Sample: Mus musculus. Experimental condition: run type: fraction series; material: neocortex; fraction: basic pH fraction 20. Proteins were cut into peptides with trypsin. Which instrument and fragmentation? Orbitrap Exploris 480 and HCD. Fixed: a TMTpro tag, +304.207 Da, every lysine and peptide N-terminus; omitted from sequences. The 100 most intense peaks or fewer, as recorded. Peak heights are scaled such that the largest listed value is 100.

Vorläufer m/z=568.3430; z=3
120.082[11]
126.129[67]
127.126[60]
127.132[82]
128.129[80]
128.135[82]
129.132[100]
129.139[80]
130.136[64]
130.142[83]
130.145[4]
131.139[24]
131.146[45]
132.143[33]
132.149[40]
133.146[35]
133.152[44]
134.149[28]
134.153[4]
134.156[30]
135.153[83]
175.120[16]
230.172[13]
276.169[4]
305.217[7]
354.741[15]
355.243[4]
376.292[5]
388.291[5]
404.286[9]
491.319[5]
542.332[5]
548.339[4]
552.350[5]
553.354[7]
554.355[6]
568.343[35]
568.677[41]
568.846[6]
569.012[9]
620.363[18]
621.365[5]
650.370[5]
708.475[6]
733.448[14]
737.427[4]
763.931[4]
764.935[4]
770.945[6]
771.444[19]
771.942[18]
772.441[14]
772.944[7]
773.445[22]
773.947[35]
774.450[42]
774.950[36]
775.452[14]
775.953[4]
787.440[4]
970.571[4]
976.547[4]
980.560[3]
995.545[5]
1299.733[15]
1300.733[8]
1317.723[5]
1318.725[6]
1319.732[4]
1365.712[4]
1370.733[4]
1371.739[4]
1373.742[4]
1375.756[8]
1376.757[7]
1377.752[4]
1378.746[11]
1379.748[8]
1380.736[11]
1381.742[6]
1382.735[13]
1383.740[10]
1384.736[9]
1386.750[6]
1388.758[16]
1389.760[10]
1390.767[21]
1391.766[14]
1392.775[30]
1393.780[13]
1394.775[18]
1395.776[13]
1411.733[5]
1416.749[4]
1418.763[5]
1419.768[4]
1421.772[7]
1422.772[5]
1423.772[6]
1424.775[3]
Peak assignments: y1 +R (175.120), y2 +T (276.169), y3 +K (708.475), y3 2+ (354.741), y5 +FD (970.571), y6 2+ +L (542.332), y8 +SE (1299.733), y8 2+ (650.370), b1 +V (404.286), b2 +S (491.319), b3 +E (620.363), b4 +L (733.448), b6 +FD (995.545), a1 (376.292), parent 3+ (568.343), immonium F (120.082), intact tag (305.217), tag reporter (126.129), tag reporter (127.126), tag reporter (127.132), tag reporter (128.129), tag reporter (128.135), tag reporter (129.132), tag reporter (129.139), tag reporter (130.136), tag reporter (130.142), tag reporter (130.145), tag reporter (131.139), tag reporter (131.146), tag reporter (132.143), tag reporter (132.149), tag reporter (133.146), tag reporter (133.152), tag reporter (134.149), tag reporter (134.153), tag reporter (134.156), tag reporter (135.153), y3 2+ isotope (355.243), parent 3+ isotope (568.677), parent 3+ 2nd isotope (569.012), b3 isotope (621.365), y8 isotope (1300.733)
Leading candidate: VSELFDKTR (confident)
Formula: C64[13C]14H129N15[15N]4O22 | Mass error: +9.4 ppm | Intensity explained: 69% | Cleavages seen: 7 of 8 | Observed mass: 1702.007 Da | Residues whose order the peaks leave open: F5-D6